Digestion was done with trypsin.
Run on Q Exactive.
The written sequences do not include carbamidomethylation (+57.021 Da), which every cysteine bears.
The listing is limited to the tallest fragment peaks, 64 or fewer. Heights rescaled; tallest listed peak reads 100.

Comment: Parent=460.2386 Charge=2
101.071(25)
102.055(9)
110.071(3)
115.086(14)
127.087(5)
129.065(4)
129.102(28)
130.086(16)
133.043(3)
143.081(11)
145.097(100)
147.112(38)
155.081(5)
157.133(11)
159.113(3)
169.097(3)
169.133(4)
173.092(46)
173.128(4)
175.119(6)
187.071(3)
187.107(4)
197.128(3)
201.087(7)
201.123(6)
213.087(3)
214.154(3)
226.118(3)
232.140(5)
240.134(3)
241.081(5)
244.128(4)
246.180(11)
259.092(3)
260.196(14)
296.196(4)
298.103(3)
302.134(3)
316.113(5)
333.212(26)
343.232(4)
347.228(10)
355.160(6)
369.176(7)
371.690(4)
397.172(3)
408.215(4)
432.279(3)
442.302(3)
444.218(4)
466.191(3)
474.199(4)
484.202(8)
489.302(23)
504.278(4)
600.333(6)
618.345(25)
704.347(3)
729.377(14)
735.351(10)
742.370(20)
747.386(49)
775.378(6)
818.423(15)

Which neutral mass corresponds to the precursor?
918.463 Da, obtained as 2 × (m/z − 1.00728).

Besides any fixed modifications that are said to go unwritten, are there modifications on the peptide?
No, none.

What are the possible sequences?
TAEEGVSVK (99%)

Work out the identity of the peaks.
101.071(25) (none)
102.055(9) (immonium E)
110.071(3) (none)
115.086(14) (none)
127.087(5) (none)
129.065(4) (none)
129.102(28) (y1-H2O)
130.086(16) (y1-NH3)
133.043(3) (none)
143.081(11) (none)
145.097(100) (a2)
147.112(38) (y1)
155.081(5) (b2-H2O)
157.133(11) (none)
159.113(3) (internal-VS-CO)
169.097(3) (internal-VS-H2O)
169.133(4) (none)
173.092(46) (b2)
173.128(4) (none)
175.119(6) (none)
187.071(3) (internal-EG)
187.107(4) (internal-VS)
197.128(3) (none)
201.087(7) (internal-AE)
201.123(6) (none)
213.087(3) (none)
214.154(3) (none)
226.118(3) (internal-GVS-H2O)
232.140(5) (none)
240.134(3) (none)
241.081(5) (internal-EE-H2O)
244.128(4) (internal-GVS)
246.180(11) (y2)
259.092(3) (internal-EE)
260.196(14) (none)
296.196(4) (none)
298.103(3) (internal-EEG-H2O)
302.134(3) (b3)
316.113(5) (internal-EEG)
333.212(26) (y3)
343.232(4) (none)
347.228(10) (none)
355.160(6) (none)
369.176(7) (none)
371.690(4) (none)
397.172(3) (none)
408.215(4) (none)
432.279(3) (y4)
442.302(3) (none)
444.218(4) (none)
466.191(3) (none)
474.199(4) (none)
484.202(8) (none)
489.302(23) (y5)
504.278(4) (none)
600.333(6) (y6-H2O)
618.345(25) (y6)
704.347(3) (none)
729.377(14) (y7-H2O)
735.351(10) (none)
742.370(20) (none)
747.386(49) (y7)
775.378(6) (none)
818.423(15) (y8)

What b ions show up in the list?
b2 and b3.

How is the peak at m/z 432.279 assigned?
m/z 432.279 is labelled y4, which refers to the last 4 residues (VSVK), charge 1+.